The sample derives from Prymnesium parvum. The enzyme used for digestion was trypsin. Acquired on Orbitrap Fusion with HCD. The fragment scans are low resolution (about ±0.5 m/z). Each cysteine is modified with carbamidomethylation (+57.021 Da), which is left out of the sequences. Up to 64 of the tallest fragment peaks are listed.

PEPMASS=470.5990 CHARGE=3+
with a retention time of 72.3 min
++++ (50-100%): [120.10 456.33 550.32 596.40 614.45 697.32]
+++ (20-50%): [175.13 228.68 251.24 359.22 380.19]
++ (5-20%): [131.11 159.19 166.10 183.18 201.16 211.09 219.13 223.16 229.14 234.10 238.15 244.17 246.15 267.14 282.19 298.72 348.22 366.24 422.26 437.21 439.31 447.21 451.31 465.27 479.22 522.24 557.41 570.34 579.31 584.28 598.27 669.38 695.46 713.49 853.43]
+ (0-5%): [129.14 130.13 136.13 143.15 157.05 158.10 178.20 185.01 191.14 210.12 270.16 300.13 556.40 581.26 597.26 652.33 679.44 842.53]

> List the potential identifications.
LHEVAFVGTPLAR (confident)

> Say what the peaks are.
y4 456.33
Imm-F 120.10
y6 614.45
b6 697.32
b5 550.32
b2 251.24
b3 380.19
y4^2+ 228.68
y1 175.13
y3 359.22
b4 479.22
y7-18 695.46
y4-17 439.31
y6-18^2+ 298.72
y5 557.41
y7 713.49
y2 246.15
a2 223.16
b8 853.43
a4 451.31
y1-17 158.10
y8-18 842.53